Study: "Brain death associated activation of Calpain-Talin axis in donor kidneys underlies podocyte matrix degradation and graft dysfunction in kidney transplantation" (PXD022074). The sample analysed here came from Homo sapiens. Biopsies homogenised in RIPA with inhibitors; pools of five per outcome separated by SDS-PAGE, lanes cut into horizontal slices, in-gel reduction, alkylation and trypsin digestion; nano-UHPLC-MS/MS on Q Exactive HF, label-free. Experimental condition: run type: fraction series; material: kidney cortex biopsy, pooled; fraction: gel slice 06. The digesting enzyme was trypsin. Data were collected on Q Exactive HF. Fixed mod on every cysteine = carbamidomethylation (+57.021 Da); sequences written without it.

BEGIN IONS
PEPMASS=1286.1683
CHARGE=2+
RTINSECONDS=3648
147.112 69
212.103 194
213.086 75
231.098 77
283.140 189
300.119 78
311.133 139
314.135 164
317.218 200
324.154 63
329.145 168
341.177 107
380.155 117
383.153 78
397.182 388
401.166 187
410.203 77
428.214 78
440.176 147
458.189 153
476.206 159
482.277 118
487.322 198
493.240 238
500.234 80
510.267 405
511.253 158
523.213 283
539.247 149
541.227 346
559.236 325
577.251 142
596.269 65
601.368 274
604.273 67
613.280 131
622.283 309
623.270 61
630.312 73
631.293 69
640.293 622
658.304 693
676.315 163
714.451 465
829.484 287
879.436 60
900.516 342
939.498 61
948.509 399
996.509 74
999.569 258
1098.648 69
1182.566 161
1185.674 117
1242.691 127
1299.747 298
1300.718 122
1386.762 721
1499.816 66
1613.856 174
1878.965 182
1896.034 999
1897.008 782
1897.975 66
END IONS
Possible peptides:
- GTSTETVPNANISGGSVVADLNGLAVK, confident
Mass error: +1.3 ppm
Protein match: Aldehyde oxidase (AOX1, Q06278)
Protein positions: 1074-1100
Taxon: Homo sapiens
Neutral mass: 2570.322 Da
Fragment annotation: 147.112 y1 +K, 317.218 y3 +AV, 487.322 y5 +GL, 601.368 y6 +N, 714.451 y7 +L, 829.484 y8 +D, 900.516 y9 +A, 999.569 y10 +V, 1098.648 y11 +V, 1185.674 y12 +S, 1242.691 y13 +G, 1299.747 y14 +G, 1386.762 y15 +S, 1499.816 y16 +I, 1613.856 y17 +N, 1896.034 y20 +PNA, 948.509 y20^2+, 476.206 b5, 577.251 b6 +T, 676.315 b7 +V, 1878.965 y20-17, 939.498 y20-18^2+, 329.145 b4-18, 458.189 b5-18, 559.236 b6-18, 658.304 b7-18, 212.103 internal PN, 213.086 internal TE-18, 231.098 internal TE, 283.140 internal PNA, 397.182 internal PNAN, 510.267 internal PNANI